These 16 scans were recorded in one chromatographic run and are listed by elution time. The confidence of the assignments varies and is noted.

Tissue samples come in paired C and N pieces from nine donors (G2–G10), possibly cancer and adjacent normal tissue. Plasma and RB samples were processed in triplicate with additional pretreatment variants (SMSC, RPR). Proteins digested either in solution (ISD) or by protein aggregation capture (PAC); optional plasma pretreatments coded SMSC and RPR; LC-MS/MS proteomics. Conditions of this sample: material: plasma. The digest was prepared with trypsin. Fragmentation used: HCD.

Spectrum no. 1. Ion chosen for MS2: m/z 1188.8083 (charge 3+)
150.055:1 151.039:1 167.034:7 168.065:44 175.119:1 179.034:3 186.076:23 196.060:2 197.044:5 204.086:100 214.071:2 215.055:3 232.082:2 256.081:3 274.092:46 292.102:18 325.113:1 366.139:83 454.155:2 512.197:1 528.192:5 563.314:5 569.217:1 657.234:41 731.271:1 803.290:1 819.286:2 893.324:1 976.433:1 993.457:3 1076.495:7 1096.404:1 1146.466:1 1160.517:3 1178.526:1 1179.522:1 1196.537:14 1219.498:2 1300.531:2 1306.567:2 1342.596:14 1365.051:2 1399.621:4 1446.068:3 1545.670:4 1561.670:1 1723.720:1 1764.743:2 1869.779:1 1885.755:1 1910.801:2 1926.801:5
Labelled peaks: [(204.086, "oxonium HexNAc"), (366.139, "oxonium HexHexNAc"), (274.092, "oxonium NeuAc-H2O"), (168.065, "oxonium HexNAc-2H2O"), (657.234, "oxonium HexHexNAcNeuAc"), (186.076, "oxonium HexNAc-H2O"), (292.102, "oxonium NeuAc"), (1342.596, "Y1+Fuc+"), (1196.537, "Y1+"), (563.314, "y(5)+"), (528.192, "oxonium Hex2HexNAc"), (1545.670, "Y2+Fuc+"), (1399.621, "Y2+"), (993.457, "Y0+"), (512.197, "oxonium HexHexNAcFuc"), (1723.720, "Y4+"), (1561.670, "Y3+"), (175.119, "y(1)+"), (1885.755, "Y5+")]
ID: NNSDISSTR plus an N-glycan near 2571 Da; its composition is open
Assignment confidence: fairly high, 90%

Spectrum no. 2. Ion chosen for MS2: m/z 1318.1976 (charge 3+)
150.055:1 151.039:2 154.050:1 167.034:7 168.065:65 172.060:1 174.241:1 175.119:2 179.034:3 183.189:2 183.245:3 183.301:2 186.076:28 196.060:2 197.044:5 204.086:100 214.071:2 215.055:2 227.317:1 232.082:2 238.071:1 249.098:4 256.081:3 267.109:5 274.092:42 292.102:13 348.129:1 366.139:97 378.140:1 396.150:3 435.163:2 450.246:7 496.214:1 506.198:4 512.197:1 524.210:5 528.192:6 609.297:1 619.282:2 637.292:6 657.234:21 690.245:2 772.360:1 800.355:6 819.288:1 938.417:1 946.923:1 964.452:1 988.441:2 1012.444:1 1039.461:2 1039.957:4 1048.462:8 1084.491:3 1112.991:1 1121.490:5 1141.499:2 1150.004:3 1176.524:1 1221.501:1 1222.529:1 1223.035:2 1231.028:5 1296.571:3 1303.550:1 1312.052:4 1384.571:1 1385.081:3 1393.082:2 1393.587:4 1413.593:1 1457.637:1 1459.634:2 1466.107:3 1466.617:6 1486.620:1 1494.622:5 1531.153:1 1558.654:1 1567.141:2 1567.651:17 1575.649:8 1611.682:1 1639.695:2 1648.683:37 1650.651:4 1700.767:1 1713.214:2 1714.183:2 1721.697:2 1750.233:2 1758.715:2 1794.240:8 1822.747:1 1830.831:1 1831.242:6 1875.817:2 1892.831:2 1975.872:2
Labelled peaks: [(204.086, "oxonium HexNAc"), (366.139, "oxonium HexHexNAc"), (168.065, "oxonium HexNAc-2H2O"), (274.092, "oxonium NeuAc-H2O"), (186.076, "oxonium HexNAc-H2O"), (657.234, "oxonium HexHexNAcNeuAc"), (292.102, "oxonium NeuAc"), (1048.462, "Y1++"), (450.246, "y(3)+"), (528.192, "oxonium Hex2HexNAc"), (637.292, "b(6)+"), (800.355, "b(7)+"), (1121.490, "Y1+Fuc++"), (524.210, "b(5)+"), (267.109, "b(2)+"), (1231.028, "Y3++"), (1312.052, "Y4++"), (1393.587, "Y5++ 13C"), (249.098, "b(2)-H2O+"), (506.198, "b(5)-H2O+"), (1150.004, "Y2++"), (396.150, "b(3)+"), (1223.035, "Y2+Fuc++"), (1892.831, "Y0+"), (619.282, "b(6)-H2O+"), (175.119, "y(1)+"), (435.163, "b(4)-H2O+"), (1393.082, "Y5++"), (946.923, "Y0++"), (512.197, "oxonium HexHexNAcFuc"), (1012.444, "b(9)+"), (496.214, "a(5)+"), (378.140, "b(3)-H2O+"), (609.297, "a(6)+"), (772.360, "a(7)+")]
ID: EHEGAIYPDN(+2059.73)TTDFQR
Assignment confidence: fairly high, 90%
Mods: an N-glycan of composition HexNAc4Hex5Fuc1NeuAc1 on N10 | Backbone bonds with an ion: 8 of 15

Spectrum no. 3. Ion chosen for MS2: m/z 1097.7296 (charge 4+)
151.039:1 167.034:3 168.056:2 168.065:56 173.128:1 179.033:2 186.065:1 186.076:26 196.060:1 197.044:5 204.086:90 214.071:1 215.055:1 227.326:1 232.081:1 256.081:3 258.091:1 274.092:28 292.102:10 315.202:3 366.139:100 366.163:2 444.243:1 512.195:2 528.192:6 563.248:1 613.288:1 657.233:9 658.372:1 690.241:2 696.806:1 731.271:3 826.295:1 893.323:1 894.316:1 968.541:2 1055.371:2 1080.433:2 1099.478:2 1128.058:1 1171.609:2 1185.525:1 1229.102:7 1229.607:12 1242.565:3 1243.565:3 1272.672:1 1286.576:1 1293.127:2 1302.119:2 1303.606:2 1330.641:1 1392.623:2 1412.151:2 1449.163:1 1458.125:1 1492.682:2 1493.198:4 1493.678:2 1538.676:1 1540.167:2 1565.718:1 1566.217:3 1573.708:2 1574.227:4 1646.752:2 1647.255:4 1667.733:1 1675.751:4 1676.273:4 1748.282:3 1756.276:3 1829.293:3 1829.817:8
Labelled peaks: [(366.139, "oxonium HexHexNAc"), (204.086, "oxonium HexNAc"), (168.065, "oxonium HexNAc-2H2O"), (186.076, "oxonium HexNAc-H2O"), (1229.607, "Y1++ 13C"), (1229.102, "Y1++"), (528.192, "oxonium Hex2HexNAc"), (315.202, "y(3)+"), (1302.119, "Y1+Fuc++"), (512.195, "oxonium HexHexNAcFuc"), (1573.708, "Y5++"), (1492.682, "Y4++"), (968.541, "y(9)+"), (1185.525, "b(12)+"), (1330.641, "Y2++"), (1286.576, "b(13)+"), (444.243, "y(4)+"), (658.372, "y(6)+")]
ID: ADGTVNQIEGEATPVNLTEPAK with an N-glycan of about 2134 Da, composition not settled
Assignment confidence: fairly high, 90%

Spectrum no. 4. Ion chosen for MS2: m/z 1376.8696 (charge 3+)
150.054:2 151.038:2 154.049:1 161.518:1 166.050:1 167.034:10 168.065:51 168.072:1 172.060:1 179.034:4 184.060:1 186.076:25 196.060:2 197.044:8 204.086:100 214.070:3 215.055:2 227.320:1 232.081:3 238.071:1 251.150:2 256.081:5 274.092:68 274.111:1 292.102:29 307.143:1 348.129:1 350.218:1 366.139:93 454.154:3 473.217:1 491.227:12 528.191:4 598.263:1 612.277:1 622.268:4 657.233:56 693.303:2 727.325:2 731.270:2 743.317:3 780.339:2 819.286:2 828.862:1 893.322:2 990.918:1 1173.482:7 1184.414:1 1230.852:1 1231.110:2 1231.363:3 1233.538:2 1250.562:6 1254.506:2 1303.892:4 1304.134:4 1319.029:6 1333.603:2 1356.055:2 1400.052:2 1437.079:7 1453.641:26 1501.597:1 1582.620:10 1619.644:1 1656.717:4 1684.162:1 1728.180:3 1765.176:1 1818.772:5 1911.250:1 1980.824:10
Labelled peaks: [(204.086, "oxonium HexNAc"), (366.139, "oxonium HexHexNAc"), (274.092, "oxonium NeuAc-H2O"), (657.233, "oxonium HexHexNAcNeuAc"), (168.065, "oxonium HexNAc-2H2O"), (292.102, "oxonium NeuAc"), (1453.641, "Y1+"), (186.076, "oxonium HexNAc-H2O"), (491.227, "y(4)+"), (1980.824, "Y4+"), (1250.562, "Y0+"), (1818.772, "Y3+"), (528.191, "oxonium Hex2HexNAc"), (1656.717, "Y2+"), (622.268, "y(5)+"), (743.317, "b(7)-NH3+"), (727.325, "Y1++"), (780.339, "y(7)+"), (693.303, "y(6)+"), (473.217, "y(4)-H2O+"), (612.277, "b(6)-NH3+"), (828.862, "Y2++"), (307.143, "y(2)+"), (990.918, "Y4++")]
ID: LGNWSAMPSC(+57.02)K with an N-glycan of about 2878 Da, composition not settled
Assignment confidence: fairly high, 90%

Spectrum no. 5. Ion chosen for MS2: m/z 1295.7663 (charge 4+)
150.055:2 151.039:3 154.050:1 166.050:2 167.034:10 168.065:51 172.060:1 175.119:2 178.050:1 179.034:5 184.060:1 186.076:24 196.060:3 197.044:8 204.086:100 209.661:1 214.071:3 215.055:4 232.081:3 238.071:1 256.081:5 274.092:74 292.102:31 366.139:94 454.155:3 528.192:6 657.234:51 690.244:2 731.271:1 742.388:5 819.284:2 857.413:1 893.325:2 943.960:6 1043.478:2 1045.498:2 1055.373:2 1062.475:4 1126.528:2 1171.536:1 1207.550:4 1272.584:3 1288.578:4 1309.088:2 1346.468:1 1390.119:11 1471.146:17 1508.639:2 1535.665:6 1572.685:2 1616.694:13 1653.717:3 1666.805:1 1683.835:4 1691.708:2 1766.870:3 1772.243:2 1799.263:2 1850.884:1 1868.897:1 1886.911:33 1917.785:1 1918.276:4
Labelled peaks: nothing assigned
ID: unassigned

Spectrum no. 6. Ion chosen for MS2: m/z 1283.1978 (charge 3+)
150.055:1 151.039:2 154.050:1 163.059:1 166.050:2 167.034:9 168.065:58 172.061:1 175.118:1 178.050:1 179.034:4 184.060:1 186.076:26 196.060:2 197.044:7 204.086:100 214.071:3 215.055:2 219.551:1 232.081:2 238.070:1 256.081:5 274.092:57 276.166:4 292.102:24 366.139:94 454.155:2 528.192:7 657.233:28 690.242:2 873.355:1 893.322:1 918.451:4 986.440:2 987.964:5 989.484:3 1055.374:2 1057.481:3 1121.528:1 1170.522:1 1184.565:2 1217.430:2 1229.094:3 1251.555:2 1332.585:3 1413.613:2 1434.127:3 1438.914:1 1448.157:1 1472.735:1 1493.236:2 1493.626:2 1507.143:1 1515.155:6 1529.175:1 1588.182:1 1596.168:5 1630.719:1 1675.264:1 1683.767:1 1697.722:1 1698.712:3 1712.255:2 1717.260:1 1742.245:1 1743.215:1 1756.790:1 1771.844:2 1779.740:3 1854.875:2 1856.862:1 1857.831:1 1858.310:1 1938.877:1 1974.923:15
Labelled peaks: [(204.086, "oxonium HexNAc"), (366.139, "oxonium HexHexNAc"), (168.065, "oxonium HexNAc-2H2O"), (274.092, "oxonium NeuAc-H2O"), (657.233, "oxonium HexHexNAcNeuAc"), (186.076, "oxonium HexNAc-H2O"), (292.102, "oxonium NeuAc"), (1974.923, "Y1+"), (528.192, "oxonium Hex2HexNAc"), (987.964, "Y1++"), (276.166, "y(2)+"), (1332.585, "Y5++"), (1057.481, "b(9)+"), (986.440, "b(8)+"), (1771.844, "Y0+"), (1251.555, "Y4++"), (873.355, "b(7)+"), (1170.522, "Y3++"), (175.118, "y(1)+")]
ID: VC(+57.02)QDC(+57.02)PLLAPLN(+2075.73)DTR
Assignment confidence: fairly high, 90%
Mods: carbamidomethylation on C2, carbamidomethylation on C5 and an N-glycan of composition HexNAc4Hex6NeuAc1 on N12 | Backbone bonds with an ion: 5 of 14

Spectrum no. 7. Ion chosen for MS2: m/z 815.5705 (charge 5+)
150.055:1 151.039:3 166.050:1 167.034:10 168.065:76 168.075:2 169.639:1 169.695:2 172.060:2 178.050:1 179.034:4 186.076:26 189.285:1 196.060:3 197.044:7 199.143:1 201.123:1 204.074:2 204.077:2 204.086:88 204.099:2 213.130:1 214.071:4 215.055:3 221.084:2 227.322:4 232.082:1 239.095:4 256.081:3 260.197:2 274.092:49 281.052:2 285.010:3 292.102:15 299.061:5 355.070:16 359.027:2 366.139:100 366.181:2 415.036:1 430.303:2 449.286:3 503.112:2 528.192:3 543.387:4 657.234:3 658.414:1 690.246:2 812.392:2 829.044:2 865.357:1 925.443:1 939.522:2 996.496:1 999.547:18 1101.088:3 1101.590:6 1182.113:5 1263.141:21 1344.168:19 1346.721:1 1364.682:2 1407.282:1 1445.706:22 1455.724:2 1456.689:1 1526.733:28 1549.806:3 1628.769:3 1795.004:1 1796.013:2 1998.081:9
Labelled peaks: [(366.139, "oxonium HexHexNAc"), (204.086, "oxonium HexNAc"), (168.065, "oxonium HexNAc-2H2O"), (274.092, "oxonium NeuAc-H2O"), (186.076, "oxonium HexNAc-H2O"), (1263.141, "Y4++"), (1344.168, "Y5++"), (999.547, "Y1++"), (292.102, "oxonium NeuAc"), (1998.081, "Y1+"), (1101.590, "Y2++ 13C"), (1182.113, "Y3++"), (543.387, "y(5)+"), (1101.088, "Y2++"), (528.192, "oxonium Hex2HexNAc"), (657.234, "oxonium HexHexNAcNeuAc"), (449.286, "b(4)+"), (1796.013, "Y0+ 13C"), (260.197, "y(2)+"), (430.303, "y(4)+"), (1346.721, "y(12)+"), (1795.004, "Y0+"), (658.414, "y(6)+"), (199.143, "b(2)+")]
ID: VVLHPN(+2278.81)YSQVDIGLIK
Assignment confidence: fairly high, 90%
Mods: an N-glycan of composition HexNAc5Hex6NeuAc1 on N6 | Backbone bonds with an ion: 6 of 15

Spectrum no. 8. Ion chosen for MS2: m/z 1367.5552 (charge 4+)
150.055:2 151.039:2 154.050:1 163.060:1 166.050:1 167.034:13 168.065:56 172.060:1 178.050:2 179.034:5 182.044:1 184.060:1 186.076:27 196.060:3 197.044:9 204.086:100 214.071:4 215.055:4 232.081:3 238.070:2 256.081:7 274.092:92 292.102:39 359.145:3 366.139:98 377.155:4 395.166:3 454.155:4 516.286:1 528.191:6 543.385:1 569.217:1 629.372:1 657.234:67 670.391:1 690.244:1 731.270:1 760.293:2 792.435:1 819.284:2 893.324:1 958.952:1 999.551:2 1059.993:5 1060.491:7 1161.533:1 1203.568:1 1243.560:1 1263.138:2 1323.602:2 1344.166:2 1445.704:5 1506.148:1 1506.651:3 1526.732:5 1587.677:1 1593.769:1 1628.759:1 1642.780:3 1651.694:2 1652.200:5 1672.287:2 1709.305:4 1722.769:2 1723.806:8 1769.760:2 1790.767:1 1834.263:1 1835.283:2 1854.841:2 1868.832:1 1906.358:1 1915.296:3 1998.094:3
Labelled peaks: [(204.086, "oxonium HexNAc"), (366.139, "oxonium HexHexNAc"), (274.092, "oxonium NeuAc-H2O"), (657.234, "oxonium HexHexNAcNeuAc"), (168.065, "oxonium HexNAc-2H2O"), (292.102, "oxonium NeuAc"), (186.076, "oxonium HexNAc-H2O"), (1723.806, "b(14)-H2O+"), (1060.491, "Y1++ 13C"), (528.191, "oxonium Hex2HexNAc"), (1526.732, "y(12)-H2O+"), (1059.993, "Y1++"), (1323.602, "Y4++"), (516.286, "y(4)+"), (629.372, "y(5)+"), (1161.533, "Y2++"), (792.435, "y(6)+")]
ID: QDQC(+57.02)IYNTTYLNVQR with an N-glycan of about 3551 Da, composition not settled
Assignment confidence: fairly high, 90%

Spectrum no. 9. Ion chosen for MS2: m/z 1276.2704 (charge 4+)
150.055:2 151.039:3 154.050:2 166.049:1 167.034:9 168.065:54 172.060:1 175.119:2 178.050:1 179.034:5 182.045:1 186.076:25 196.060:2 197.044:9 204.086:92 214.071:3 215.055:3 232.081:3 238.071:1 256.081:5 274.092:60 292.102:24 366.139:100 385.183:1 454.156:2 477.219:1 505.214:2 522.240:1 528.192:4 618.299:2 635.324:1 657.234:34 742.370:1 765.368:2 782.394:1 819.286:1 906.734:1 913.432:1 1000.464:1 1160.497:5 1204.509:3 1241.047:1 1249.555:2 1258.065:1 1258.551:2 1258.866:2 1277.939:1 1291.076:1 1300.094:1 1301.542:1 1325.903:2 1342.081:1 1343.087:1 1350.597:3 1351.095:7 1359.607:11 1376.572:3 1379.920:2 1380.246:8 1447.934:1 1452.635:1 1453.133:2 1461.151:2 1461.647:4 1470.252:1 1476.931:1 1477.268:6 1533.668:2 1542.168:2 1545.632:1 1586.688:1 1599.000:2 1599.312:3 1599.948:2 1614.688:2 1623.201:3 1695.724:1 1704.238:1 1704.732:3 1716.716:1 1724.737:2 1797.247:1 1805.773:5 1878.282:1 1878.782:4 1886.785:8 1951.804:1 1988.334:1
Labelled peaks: [(366.139, "oxonium HexHexNAc"), (204.086, "oxonium HexNAc"), (274.092, "oxonium NeuAc-H2O"), (168.065, "oxonium HexNAc-2H2O"), (657.234, "oxonium HexHexNAcNeuAc"), (186.076, "oxonium HexNAc-H2O"), (292.102, "oxonium NeuAc"), (1359.607, "Y1++"), (1160.497, "y(9)+"), (528.192, "oxonium Hex2HexNAc"), (1461.647, "Y2++ 13C"), (1623.201, "Y4++"), (1704.732, "Y5++ 13C"), (1376.572, "y(11)+"), (175.119, "y(1)+"), (505.214, "b(4)-NH3+"), (1542.168, "Y3++"), (618.299, "b(5)-NH3+"), (1461.151, "Y2++"), (765.368, "b(6)-NH3+"), (635.324, "b(5)+"), (1716.716, "y(15)-NH3+"), (1704.238, "Y5++"), (906.734, "Y1+++"), (1000.464, "y(8)+"), (913.432, "y(7)+"), (1258.065, "Y0++"), (782.394, "b(6)+"), (522.240, "b(4)+"), (742.370, "y(5)+"), (385.183, "b(3)+")]
ID: QQQHLFGSNVTDC(+57.02)SGNFC(+57.02)LFR, glycosylated (about 2587 Da of glycan, composition uncertain)
Assignment confidence: fairly high, 90%

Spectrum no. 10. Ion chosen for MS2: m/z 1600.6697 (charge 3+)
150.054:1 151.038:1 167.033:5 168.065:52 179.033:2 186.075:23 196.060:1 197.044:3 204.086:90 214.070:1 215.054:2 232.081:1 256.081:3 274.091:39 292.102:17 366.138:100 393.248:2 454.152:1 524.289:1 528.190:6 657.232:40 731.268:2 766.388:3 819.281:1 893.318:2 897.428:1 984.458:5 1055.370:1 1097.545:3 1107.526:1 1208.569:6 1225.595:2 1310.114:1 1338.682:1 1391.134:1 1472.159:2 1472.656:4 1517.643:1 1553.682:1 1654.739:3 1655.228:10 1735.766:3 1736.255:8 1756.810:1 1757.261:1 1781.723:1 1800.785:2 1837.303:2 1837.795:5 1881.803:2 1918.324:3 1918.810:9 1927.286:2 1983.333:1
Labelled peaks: [(366.138, "oxonium HexHexNAc"), (204.086, "oxonium HexNAc"), (168.065, "oxonium HexNAc-2H2O"), (657.232, "oxonium HexHexNAcNeuAc"), (274.091, "oxonium NeuAc-H2O"), (186.075, "oxonium HexNAc-H2O"), (292.102, "oxonium NeuAc"), (1208.569, "y(11)-NH3+"), (528.190, "oxonium Hex2HexNAc"), (984.458, "y(9)+"), (1472.656, "Y4++ 13C"), (766.388, "y(7)+"), (1097.545, "y(10)+"), (1225.595, "y(11)+"), (393.248, "y(3)+"), (1472.159, "Y4++"), (1310.114, "Y2++"), (1756.810, "y(16)+"), (897.428, "y(8)+"), (1338.682, "y(12)+"), (1391.134, "Y3++"), (524.289, "y(4)+")]
ID: TLNQSSDELQLSMGNAMFVK carrying about 2587 Da of N-glycan of unsettled composition
Assignment confidence: fairly high, 90%

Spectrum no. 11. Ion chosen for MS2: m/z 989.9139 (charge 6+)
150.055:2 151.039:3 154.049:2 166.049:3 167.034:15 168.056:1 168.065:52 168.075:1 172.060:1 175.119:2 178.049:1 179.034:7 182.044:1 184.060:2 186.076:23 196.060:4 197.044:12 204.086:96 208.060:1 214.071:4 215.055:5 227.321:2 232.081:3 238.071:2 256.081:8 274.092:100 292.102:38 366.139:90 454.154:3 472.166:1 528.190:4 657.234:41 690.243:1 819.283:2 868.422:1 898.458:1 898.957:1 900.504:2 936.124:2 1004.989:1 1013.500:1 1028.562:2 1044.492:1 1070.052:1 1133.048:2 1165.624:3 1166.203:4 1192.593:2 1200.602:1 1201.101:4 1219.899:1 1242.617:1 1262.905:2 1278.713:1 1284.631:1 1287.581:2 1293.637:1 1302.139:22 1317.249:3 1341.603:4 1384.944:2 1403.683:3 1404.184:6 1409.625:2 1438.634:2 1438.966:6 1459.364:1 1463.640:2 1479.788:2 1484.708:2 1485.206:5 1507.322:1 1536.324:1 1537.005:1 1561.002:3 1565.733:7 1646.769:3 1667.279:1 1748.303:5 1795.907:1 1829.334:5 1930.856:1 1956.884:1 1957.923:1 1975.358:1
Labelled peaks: [(274.092, "oxonium NeuAc-H2O"), (204.086, "oxonium HexNAc"), (366.139, "oxonium HexHexNAc"), (168.065, "oxonium HexNAc-2H2O"), (657.234, "oxonium HexHexNAcNeuAc"), (292.102, "oxonium NeuAc"), (186.076, "oxonium HexNAc-H2O"), (1302.139, "Y1++"), (1565.733, "Y4++"), (1404.184, "Y2++ 13C"), (1485.206, "Y3++ 13C"), (528.190, "oxonium Hex2HexNAc"), (1646.769, "Y5++"), (1165.624, "y(9)+"), (1403.683, "Y2++"), (1484.708, "Y3++"), (1028.562, "y(8)+"), (900.504, "y(7)+"), (175.119, "y(1)+"), (936.124, "Y2+++"), (868.422, "Y1+++"), (898.957, "y(15)++ 13C"), (1200.602, "Y0++"), (1278.713, "y(10)+"), (1070.052, "y(18)++"), (1795.907, "y(15)+"), (1013.500, "y(17)++"), (898.458, "y(15)++"), (1004.989, "y(17)-NH3++")]
ID: FNLTETSEAEIHQSFQHLLR plus an N-glycan near 3534 Da; its composition is open
Assignment confidence: fairly high, 90%

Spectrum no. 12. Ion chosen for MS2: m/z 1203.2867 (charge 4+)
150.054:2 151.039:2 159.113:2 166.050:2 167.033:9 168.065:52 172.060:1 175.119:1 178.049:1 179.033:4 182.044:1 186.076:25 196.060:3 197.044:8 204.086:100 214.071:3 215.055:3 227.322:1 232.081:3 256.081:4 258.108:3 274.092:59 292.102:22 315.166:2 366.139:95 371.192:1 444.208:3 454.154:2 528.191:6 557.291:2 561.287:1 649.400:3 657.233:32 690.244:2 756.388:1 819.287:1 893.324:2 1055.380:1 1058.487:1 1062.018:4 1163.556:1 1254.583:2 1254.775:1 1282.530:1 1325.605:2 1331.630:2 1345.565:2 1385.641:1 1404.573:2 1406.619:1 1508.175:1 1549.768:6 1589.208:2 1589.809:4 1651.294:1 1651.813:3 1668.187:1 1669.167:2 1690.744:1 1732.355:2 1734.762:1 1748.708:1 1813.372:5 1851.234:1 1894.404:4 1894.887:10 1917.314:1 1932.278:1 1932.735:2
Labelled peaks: [(204.086, "oxonium HexNAc"), (366.139, "oxonium HexHexNAc"), (274.092, "oxonium NeuAc-H2O"), (168.065, "oxonium HexNAc-2H2O"), (657.233, "oxonium HexHexNAcNeuAc"), (186.076, "oxonium HexNAc-H2O"), (292.102, "oxonium NeuAc"), (528.191, "oxonium Hex2HexNAc"), (1549.768, "Y1++"), (1813.372, "Y4++"), (1062.018, "y(17)-NH3++"), (444.208, "b(4)+"), (649.400, "y(5)+"), (258.108, "internal-QE"), (315.166, "b(3)+"), (159.113, "a(2)+"), (557.291, "b(5)+"), (371.192, "internal-QEI"), (175.119, "y(1)+"), (756.388, "b(7)+"), (1651.294, "Y2++")]
ID: SVQEIQATFFYFTPN(+1913.68)KTEDTIFLR via the M+1 peak
Assignment confidence: fairly high, 90%
Mods: an N-glycan of composition HexNAc4Hex5NeuAc1 on N15 | Backbone bonds with an ion: 6 of 23

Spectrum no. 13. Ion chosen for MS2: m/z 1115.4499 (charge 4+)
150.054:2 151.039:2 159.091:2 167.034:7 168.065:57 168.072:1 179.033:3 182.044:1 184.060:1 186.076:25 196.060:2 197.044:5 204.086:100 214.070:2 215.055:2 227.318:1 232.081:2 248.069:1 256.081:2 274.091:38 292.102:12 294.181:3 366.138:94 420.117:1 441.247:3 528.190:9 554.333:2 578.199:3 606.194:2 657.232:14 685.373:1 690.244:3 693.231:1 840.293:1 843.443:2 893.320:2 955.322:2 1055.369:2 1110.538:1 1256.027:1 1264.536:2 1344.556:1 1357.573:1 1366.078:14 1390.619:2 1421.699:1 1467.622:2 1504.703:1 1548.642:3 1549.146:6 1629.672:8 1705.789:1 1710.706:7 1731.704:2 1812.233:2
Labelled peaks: [(204.086, "oxonium HexNAc"), (366.138, "oxonium HexHexNAc"), (168.065, "oxonium HexNAc-2H2O"), (186.076, "oxonium HexNAc-H2O"), (1366.078, "Y1++"), (528.190, "oxonium Hex2HexNAc"), (1629.672, "Y4++"), (1710.706, "Y5++"), (1549.146, "Y3++ 13C"), (441.247, "y(3)+"), (578.199, "a(5)+"), (294.181, "y(2)+"), (1548.642, "Y3++"), (1467.622, "Y2++"), (606.194, "b(5)+"), (554.333, "y(4)+"), (1264.536, "Y0++"), (159.091, "immonium W"), (843.443, "y(7)+"), (955.322, "b(8)+"), (685.373, "y(5)+"), (693.231, "b(6)+"), (420.117, "b(4)+"), (248.069, "b(2)+"), (840.293, "b(7)+")]
ID: C(+57.02)SDGWSFDATTLDDNGTMLFFK carrying about 1931 Da of N-glycan of unsettled composition
Assignment confidence: fairly high, 90%

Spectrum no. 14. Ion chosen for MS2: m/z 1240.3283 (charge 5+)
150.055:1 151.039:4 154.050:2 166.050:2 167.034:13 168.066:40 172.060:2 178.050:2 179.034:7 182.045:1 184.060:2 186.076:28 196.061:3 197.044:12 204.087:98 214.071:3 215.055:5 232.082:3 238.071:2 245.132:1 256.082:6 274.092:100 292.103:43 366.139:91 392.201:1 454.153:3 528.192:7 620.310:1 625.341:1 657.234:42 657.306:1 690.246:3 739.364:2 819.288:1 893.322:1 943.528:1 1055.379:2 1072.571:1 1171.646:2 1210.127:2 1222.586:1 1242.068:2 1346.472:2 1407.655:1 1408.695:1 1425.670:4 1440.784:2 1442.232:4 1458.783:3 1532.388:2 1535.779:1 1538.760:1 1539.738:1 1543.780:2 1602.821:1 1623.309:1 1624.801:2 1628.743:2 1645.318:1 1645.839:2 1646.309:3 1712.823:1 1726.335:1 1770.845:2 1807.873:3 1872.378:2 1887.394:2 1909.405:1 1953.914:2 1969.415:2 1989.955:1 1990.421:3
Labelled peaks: [(274.092, "oxonium NeuAc-H2O"), (204.087, "oxonium HexNAc"), (366.139, "oxonium HexHexNAc"), (292.103, "oxonium NeuAc"), (657.234, "oxonium HexHexNAcNeuAc"), (168.066, "oxonium HexNAc-2H2O"), (186.076, "oxonium HexNAc-H2O"), (528.192, "oxonium Hex2HexNAc"), (1442.232, "Y1++"), (1458.783, "b(13)+"), (1624.801, "Y3++"), (1543.780, "Y2++"), (1440.784, "b(13)-H2O+"), (1171.646, "b(10)+"), (1210.127, "y(23)-NH3++"), (245.132, "b(2)+"), (1072.571, "b(9)+"), (1222.586, "y(12)+"), (620.310, "b(5)+"), (392.201, "b(3)+"), (943.528, "b(8)+")]
ID: MLFVEPILEVSSLPTTN(+3517.23)STTNSATK
Assignment confidence: fairly high, 90%
Mods: an N-glycan of composition HexNAc6Hex7NeuAc4 on N17 | Backbone bonds with an ion: 7 of 24

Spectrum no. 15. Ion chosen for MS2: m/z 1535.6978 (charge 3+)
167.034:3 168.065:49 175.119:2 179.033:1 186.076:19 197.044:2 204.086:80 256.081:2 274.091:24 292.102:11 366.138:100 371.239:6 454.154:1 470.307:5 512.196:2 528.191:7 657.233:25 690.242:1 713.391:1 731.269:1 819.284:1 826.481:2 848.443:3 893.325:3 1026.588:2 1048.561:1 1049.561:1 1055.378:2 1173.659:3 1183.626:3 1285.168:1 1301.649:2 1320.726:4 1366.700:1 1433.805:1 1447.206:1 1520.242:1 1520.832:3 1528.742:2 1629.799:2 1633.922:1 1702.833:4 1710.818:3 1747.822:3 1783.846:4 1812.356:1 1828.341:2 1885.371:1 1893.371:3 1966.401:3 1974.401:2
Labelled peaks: [(366.138, "oxonium HexHexNAc"), (204.086, "oxonium HexNAc"), (168.065, "oxonium HexNAc-2H2O"), (186.076, "oxonium HexNAc-H2O"), (528.191, "oxonium Hex2HexNAc"), (371.239, "y(3)+"), (470.307, "y(4)+"), (1320.726, "y(11)+"), (1173.659, "y(10)+"), (1520.832, "y(13)+"), (1183.626, "Y1++"), (175.119, "y(1)+"), (826.481, "y(7)+"), (1026.588, "y(9)+"), (512.196, "oxonium HexHexNAcFuc"), (713.391, "y(6)+"), (1633.922, "y(14)+"), (1433.805, "y(12)+"), (1285.168, "Y2++")]
ID: VSNQTLSLFFTVLQDVPVR carrying about 2442 Da of N-glycan of unsettled composition
Assignment confidence: fairly high, 90%

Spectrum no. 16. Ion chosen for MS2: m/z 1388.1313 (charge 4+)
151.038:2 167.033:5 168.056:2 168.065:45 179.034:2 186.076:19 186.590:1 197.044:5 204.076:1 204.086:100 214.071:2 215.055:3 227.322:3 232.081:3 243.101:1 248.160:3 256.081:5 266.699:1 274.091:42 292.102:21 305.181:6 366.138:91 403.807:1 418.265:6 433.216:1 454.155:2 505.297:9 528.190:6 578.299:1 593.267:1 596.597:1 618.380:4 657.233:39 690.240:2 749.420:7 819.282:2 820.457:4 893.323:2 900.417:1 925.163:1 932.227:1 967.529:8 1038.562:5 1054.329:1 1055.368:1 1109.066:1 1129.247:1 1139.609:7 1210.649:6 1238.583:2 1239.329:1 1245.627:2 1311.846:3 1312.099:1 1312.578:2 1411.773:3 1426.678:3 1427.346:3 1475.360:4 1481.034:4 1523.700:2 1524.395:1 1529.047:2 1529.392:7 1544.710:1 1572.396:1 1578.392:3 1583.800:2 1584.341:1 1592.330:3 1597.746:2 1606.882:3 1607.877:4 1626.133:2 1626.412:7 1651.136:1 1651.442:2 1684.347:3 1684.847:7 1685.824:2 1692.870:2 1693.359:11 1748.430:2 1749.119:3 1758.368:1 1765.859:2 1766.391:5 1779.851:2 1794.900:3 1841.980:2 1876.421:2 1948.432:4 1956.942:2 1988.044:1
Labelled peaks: nothing assigned
ID: unassigned